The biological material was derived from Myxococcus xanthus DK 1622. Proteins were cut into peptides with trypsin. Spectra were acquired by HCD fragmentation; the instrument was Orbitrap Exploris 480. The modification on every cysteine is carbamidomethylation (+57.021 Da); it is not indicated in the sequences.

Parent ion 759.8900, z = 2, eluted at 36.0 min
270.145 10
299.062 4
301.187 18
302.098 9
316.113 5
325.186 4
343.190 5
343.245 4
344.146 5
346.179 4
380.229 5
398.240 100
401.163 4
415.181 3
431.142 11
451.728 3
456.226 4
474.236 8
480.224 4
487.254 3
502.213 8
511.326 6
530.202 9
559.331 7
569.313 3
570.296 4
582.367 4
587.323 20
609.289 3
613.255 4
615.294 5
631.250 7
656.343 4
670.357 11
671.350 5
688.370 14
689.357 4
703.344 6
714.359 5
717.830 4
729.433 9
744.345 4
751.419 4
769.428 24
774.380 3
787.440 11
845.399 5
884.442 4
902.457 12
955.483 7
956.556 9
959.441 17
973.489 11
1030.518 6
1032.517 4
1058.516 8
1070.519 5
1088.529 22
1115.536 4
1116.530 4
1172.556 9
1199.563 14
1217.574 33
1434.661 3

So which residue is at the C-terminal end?
L/I (leucine or isoleucine).

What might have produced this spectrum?
MLTQLTVDADEVAL
Estimated probability: 99%

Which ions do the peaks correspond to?
346.18: b3
474.24: b4
587.32: b5
688.37: b6
787.44: b7
902.46: b8
1088.53: b10
1217.57: b11
456.23: b4-H2O
569.31: b5-H2O
570.30: b5-NH3
670.36: b6-H2O
671.35: b6-NH3
769.43: b7-H2O
955.48: b9-H2O
1070.52: b10-H2O
1199.56: b11-H2O
559.33: a5
302.10: internal DAD
316.11: internal ADE
344.15: internal DEV
401.16: internal VDAD
415.18: internal ADEV
431.14: internal DADE

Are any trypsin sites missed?
It has none.

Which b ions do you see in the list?
b3, b4, b5, b6, b7, b8, b10 and b11.

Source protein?
Antifreeze protein (MXAN_5582, Q1D0V2), residues 37 to 50.